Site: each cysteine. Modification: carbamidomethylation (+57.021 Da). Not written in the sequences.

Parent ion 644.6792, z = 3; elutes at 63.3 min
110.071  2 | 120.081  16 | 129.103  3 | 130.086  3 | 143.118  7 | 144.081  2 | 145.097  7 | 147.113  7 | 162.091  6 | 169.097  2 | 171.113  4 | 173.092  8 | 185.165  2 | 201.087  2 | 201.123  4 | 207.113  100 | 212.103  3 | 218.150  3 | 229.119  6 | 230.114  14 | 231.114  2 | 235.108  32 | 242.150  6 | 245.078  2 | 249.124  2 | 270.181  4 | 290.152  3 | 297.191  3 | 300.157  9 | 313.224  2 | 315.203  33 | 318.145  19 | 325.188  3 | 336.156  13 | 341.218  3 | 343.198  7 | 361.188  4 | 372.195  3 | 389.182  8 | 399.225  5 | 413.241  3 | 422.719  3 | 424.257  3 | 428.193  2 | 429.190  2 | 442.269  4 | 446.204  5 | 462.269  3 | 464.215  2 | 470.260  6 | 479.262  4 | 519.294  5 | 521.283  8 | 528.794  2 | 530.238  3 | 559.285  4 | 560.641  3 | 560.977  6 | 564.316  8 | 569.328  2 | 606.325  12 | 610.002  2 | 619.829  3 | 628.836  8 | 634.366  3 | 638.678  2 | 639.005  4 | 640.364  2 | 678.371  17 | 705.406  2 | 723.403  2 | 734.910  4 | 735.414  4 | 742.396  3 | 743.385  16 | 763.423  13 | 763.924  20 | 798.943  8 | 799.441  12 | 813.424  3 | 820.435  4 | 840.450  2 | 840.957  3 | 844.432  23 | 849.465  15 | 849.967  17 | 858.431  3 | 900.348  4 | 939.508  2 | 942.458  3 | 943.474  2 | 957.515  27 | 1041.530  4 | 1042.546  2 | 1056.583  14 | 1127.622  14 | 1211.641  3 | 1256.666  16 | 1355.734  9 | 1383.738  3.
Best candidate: SFTAGIVEAVLTHSGFPAK - very strong, 99%
Modifications: none
Monoisotopic mass: 1931.0153 Da
Explained intensity: 87%
Organism: Homo sapiens
Measured neutral mass: 1931.016 Da
Fragment annotation: 207.113 (a2), 315.203 (y3), 235.108 (b2), 957.515 (y9), 844.432 (y8), 763.924 (y15++ iso1), 318.145 (b3-H2O), 678.371 (y13++), 849.967 (y17++ iso1), 743.385 (y7), 120.081 (imm. F), 1256.666 (y12), 849.465 (y17++), 1127.622 (y11), 230.114 (internal TAG), 1056.583 (y10), 763.423 (y15++), 336.156 (b3), 799.441 (y16++ iso1), 606.325 (y6), 300.157 (internal VEA), 1355.734 (y13), 389.182 (b4-H2O), 798.943 (y16++), 564.316 (y11++), 628.836 (y12++), 173.092 (internal TA), 147.113 (y1), 145.097 (internal TA-CO), 343.198 (internal TAGI), 143.118 (internal GI-CO), 229.119 (internal VE), 470.260 (y9-H2O++), 242.150 (internal AGI), 519.294 (y5), 446.204 (b5-H2O), 399.225 (internal GIVE), 735.414 (y14++ iso1), 171.113 (internal GI), 559.285 (b6-H2O), 479.262 (y9++), 734.910 (y14++), 270.181 (internal GIV), 639.005 (precursor-NH3+++), 201.123 (y2-NH3), 129.103 (y1-H2O), 619.829 (y12-H2O++), 422.719 (y8++), 858.431 (b9-H2O), 413.241 (internal IVEA), 372.195 (y7++), 341.218 (internal AGIV), 462.269 (y4), 218.150 (y2), 130.086 (y1-NH3), 212.103 (internal TAG-H2O), 297.191 (y3-H2O), 840.957 (y17-NH3++), 231.114 (internal FT-H2O), 638.678 (precursor-H2O+++), 201.087 (internal EA), 110.071 (imm. H), 249.124 (internal FT), 464.215 (b5), 528.794 (y10++), 429.190 (internal HSGF), 169.097 (internal PA), 939.508 (y9-H2O)

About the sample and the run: Species sampled: Homo sapiens. Note that fragmentation was by HCD.